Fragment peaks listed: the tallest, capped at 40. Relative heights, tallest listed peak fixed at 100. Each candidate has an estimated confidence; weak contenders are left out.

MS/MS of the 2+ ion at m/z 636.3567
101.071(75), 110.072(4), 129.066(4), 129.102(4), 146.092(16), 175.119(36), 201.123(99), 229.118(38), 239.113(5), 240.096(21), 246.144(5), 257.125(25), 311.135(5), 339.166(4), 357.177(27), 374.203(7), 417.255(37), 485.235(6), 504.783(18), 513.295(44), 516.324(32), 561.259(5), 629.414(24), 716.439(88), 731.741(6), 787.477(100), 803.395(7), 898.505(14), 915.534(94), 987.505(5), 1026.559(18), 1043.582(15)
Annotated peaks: y(1) at 175.119; y(2) at 417.255; y(3) at 516.324; y(4) at 629.414; y(5) at 716.439; y(6) at 787.477; y(7) at 915.534; y(8) at 1043.582; b(2) at 229.118; b(3) at 357.177; b(4) at 485.235; y(7)-NH3 at 898.505; y(8)-NH3 at 1026.559; y(8)-H2O++ at 513.295; b(3)-H2O at 339.166; a(2) at 201.123; int(QQ) at 257.125; imm(Q) at 101.071
Putative IDs:
1. DLQQASLVK(+114.04)R [near certain]
Modifications: a diglycine remnant of ubiquitin on K9
Precursor error: -0.4 ppm
Protein's organism: Mus musculus
Residues whose order the peaks leave open: D1-L2

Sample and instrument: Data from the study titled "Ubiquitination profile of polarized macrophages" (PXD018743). Organism(s): Mus musculus. Recorded for this sample: material: macrophages; treatment: interleukin-4; extract: K-ε-GG ubiquitin remnant peptide enrichment. Digestion was done with trypsin. Data were collected with HCD fragmentation on Q Exactive.